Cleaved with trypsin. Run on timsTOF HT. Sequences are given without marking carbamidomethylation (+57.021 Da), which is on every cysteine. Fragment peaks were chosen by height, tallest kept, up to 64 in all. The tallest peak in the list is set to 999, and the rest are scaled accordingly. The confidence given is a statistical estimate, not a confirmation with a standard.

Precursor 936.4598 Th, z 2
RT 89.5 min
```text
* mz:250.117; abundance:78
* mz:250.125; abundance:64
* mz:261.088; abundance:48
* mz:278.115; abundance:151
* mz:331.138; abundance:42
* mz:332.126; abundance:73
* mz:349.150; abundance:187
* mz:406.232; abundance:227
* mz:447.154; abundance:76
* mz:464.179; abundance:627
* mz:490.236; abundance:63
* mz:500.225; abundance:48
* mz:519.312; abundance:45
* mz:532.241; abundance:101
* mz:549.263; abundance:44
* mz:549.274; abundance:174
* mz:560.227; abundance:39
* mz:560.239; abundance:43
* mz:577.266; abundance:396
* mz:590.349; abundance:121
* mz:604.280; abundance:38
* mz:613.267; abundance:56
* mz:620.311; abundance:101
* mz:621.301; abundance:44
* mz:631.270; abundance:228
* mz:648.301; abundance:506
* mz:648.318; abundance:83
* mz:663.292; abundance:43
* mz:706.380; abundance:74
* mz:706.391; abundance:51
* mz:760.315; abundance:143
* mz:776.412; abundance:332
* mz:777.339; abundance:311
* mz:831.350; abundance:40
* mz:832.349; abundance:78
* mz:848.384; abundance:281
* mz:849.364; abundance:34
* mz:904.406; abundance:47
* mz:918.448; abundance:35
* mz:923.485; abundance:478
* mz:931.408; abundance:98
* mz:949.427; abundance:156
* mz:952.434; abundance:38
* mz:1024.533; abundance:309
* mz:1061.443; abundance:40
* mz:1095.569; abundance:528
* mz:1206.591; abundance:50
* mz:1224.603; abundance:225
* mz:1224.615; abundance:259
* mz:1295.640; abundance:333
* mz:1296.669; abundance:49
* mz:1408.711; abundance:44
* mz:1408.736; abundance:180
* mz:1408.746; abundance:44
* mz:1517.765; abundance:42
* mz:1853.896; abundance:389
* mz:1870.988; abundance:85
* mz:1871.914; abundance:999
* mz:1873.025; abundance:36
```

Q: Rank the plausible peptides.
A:
- NYADLAEATFADALSTAK (0.99)

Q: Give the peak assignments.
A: 250.117 [a2], 261.088 [b2-NH3], 278.115 [b2], 331.138 [b3-H2O], 332.126 [b3-NH3], 349.150 [b3], 406.232 [y4], 447.154 [b4-NH3], 464.179 [b4], 519.312 [y5], 560.239 [b5-NH3], 577.266 [b5], 590.349 [y6], 631.270 [b6-NH3], 648.301 [b6], 648.318 [y13(2+)], 760.315 [b7-NH3], 776.412 [y8], 777.339 [b7], 831.350 [b8-NH3], 848.384 [b8], 923.485 [y9], 931.408 [b9-H2O], 949.427 [b9], 1024.533 [y10], 1095.569 [y11], 1206.591 [y12-H2O], 1224.615 [y12], 1295.640 [y13], 1408.736 [y14], 1871.914 [precursor]

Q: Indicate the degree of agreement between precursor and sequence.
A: Compared with the calculated m/z (936.4547), the error amounts to +5.4 ppm.